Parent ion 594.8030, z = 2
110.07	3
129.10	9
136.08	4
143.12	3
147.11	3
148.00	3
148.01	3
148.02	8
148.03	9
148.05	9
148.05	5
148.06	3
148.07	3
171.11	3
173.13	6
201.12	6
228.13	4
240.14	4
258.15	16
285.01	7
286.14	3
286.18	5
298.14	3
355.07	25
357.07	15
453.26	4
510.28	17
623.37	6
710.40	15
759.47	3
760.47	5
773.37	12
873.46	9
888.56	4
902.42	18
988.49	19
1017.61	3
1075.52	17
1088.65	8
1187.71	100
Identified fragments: y4 = 453.26, y5 +G = 510.28, y6 +I = 623.37, y7 +S = 710.40, y8 +Y = 873.46, y9 +D = 988.49, y10 +S = 1075.52, b2 +LS = 201.12, b3-H2O = 298.14, a2 = 173.13, internal SIG-H2O = 240.14, internal SIG = 258.15, immonium Y = 136.08
Peptide candidates: {"LSDYSIGPNSK(+8)": 0.99}
Mass error: +0.1 ppm; From protein: Ubiquitin-like protein 4A (UBL4A, P11441); Location: 56-66; Protein's organism: Homo sapiens; Observed mass: 1187.591 Da; Residues the ladder does not order: P8-K11

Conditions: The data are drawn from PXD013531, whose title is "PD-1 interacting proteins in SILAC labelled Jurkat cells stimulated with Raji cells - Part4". The material is from Homo sapiens. Conditions of this sample: strain: Jurkat T cells with heavy-labelled Raji B cells; material: PD-1-OST affinity-purified complexes from cell lysate; extract: Strep-Tactin affinity purification. Proteolysis was carried out with trypsin. Tandem mass spectra were obtained on Orbitrap Fusion Lumos. Processing: isotope clusters collapsed and converted to charge 1; other peaks left as measured.